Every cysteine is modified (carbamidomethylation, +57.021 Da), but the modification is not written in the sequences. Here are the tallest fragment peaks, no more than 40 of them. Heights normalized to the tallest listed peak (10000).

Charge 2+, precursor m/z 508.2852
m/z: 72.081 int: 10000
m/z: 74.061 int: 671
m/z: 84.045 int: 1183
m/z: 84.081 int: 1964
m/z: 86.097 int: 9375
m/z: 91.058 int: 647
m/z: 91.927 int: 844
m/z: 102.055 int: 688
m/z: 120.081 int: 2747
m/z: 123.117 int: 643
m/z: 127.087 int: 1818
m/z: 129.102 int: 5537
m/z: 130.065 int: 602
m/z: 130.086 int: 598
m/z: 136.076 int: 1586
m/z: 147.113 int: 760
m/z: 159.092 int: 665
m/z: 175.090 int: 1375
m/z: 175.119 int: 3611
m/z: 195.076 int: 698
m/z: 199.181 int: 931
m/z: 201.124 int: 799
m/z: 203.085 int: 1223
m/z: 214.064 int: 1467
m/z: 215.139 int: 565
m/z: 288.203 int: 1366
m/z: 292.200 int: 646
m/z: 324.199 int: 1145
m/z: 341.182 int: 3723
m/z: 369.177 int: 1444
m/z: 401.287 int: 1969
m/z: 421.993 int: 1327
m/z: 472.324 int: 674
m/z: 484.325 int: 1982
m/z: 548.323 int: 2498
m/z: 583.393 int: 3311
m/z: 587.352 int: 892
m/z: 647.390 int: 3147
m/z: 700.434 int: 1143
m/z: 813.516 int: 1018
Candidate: (pyro)-QTGVVM(ox)LLR
Estimated probability: 0.99
Mods: cyclisation to pyroglutamate on the N-terminus and oxidation on M6
Chemical formula: C44H78N12O13S
Calculated mass: 1014.5532 Da
Explained intensity: 61%
Bond coverage: 5 of 8
Organism: Acetivibrio thermocellus
Stretches of unproven order: Q1-V4
Identified fragments: 175.119: y1, 288.203: y2, 401.287: y3, 548.323: y4, 647.390: y5, 324.199: y5^2, 369.177: b4, 484.325: y4-CH4SO, 583.393: y5-CH4SO, 292.200: y5-CH4SO^2, 195.076: b2-H2O, 84.045: a1, 341.182: a4, 72.081: imm V, 74.061: imm T, 86.097: imm L/I

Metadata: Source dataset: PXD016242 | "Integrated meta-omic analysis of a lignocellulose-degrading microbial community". The sample: organism: SEM1b microbial consortium (Ruminiclostridium thermocellum, Coprothermobacter proteolyticus, Methanothermobacter thermautotrophicus and others); material: cells from culture; medium: spruce cellulose medium; time: 13 h. The digestion used trypsin. The spectra come from Q Exactive, and fragmentation was by HCD.